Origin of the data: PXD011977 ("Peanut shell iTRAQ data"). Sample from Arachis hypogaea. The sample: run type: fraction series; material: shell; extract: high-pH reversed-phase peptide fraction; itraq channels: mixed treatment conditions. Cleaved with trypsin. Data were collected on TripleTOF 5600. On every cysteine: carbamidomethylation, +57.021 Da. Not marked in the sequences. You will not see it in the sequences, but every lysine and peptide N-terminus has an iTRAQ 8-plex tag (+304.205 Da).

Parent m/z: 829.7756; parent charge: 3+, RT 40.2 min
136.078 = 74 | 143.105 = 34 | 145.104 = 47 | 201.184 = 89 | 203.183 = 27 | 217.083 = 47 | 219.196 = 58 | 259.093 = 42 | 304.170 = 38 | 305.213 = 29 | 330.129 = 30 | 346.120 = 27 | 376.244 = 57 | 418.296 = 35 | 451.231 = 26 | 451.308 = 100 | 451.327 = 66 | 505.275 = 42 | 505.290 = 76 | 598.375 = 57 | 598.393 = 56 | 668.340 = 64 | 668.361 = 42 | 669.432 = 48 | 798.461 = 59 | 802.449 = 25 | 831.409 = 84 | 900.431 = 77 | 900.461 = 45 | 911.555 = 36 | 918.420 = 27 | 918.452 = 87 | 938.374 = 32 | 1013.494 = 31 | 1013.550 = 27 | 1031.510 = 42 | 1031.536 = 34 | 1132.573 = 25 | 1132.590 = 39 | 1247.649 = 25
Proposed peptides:
1. AEYYSITDEEALEAFK	0.99
Formula: C99[13C]14H171N23[15N]2O37; Calculated mass: 2486.2678 Da; Precursor mass error: +14.9 ppm; Explained intensity: 48%; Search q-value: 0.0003
Peaks accounted for: imm(Y) at 136.078, int(TD) at 217.083, int(EE) at 259.093, whole tag at 305.213, int(EEA) at 330.129, b1 at 376.244, b2 at 505.290, y2 at 598.393, b3 at 668.361, y3 at 669.432, y4 at 798.461, b4 at 831.409, b5-H2O at 900.431, y5 at 911.555, b5 at 918.452, b6 at 1031.536, b7 at 1132.590